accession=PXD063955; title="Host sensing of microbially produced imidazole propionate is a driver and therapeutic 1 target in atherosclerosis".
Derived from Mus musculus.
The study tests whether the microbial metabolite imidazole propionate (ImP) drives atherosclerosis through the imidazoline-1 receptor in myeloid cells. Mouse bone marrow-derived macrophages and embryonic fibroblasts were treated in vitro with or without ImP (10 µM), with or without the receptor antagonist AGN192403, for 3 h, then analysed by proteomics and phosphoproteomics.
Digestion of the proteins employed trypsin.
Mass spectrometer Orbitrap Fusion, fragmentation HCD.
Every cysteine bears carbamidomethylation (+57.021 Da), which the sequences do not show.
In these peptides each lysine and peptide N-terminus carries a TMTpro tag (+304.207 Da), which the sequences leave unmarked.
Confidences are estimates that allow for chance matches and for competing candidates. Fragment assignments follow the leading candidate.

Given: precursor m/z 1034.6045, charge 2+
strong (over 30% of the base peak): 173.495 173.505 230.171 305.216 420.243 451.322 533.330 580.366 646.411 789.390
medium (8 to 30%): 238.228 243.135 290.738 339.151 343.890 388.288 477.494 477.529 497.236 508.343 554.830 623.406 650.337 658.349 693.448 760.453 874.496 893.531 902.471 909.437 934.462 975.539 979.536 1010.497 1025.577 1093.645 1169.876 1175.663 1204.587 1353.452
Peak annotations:
451.322  y1 +K
580.366  y2 +E
693.448  y3 +L
893.531  y5 +AE
1093.645  y7 +SL
420.243  b1 +D
533.330  b2 +I
646.411  b3 +I
760.453  b4 +N
874.496  b5 +N
975.539  b6 +T
1175.663  b8 +SL
243.135  internal EL
305.216  intact tag
Match: DIINNTSLAELEK (90%)
Precursor error: +11.4 ppm
Bonds covered: 10 of 12
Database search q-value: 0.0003
From protein: Poly(A)-specific ribonuclease PARN (Parn, Q8VDG3)
Observed mass: 2067.194 Da
Residues the ladder does not order: S7-L8, A9-E10